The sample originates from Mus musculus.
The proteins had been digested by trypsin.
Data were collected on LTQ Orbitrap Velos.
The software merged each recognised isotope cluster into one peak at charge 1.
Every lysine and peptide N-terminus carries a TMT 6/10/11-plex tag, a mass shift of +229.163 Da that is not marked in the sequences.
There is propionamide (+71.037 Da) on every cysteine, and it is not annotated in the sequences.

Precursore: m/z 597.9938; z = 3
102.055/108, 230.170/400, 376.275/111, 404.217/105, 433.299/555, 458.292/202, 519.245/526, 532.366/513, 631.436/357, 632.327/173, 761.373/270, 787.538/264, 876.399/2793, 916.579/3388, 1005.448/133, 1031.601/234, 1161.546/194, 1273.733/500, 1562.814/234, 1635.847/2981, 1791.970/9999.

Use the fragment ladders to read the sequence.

The precursor at m/z 597.9938 with charge 3+ has a neutral mass of 1790.960 Da.

The y ions, taken from the C-terminus, build up from water plus a proton (19.018):
y1 376.275: +357.257 = K(+229.16)
y2 433.299: +57.024 = G
y3 532.366: +99.067 = V
y4 631.436: +99.070 = V
y5 787.538: +156.102 = R
y6 916.579: +129.041 = E
y7 1031.601: +115.022 = D
y9 1273.733: +242.132 = a gap consistent with E + L/I
The whole peptide (MH+) lies 518.23 above the last y ion, matching a gap consistent with C(+71.04) + D, after taking off the terminal +229.16

b-ion ladder, read starting at the N-terminus, from a single proton (1.007):
b1 404.217: +403.210 = C(+71.04) with the terminal +229.16
b2 519.245: +115.028 = D
b3 632.327: +113.082 = L/I
b4 761.373: +129.046 = E
b5 876.399: +115.026 = D
b6 1005.448: +129.049 = E
b7 1161.546: +156.098 = R

The peptide assignment is CDLEDERVVGK, for which the calculated mass is 1790.960 Da. Telling L from I takes more than these masses.

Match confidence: near certain, 99%
Fragment ions: 376.275 = y1+, 433.299 = y2+, 532.366 = y3+, 631.436 = y4+, 787.538 = y5+, 916.579 = y6+, 1031.601 = y7+, 1273.733 = y9+, 404.217 = b1+, 519.245 = b2+, 632.327 = b3+, 761.373 = b4+, 876.399 = b5+, 1005.448 = b6+, 1161.546 = b7+, 1791.970 = prec+, 102.055 = Imm-E, 230.170 = cleaved tag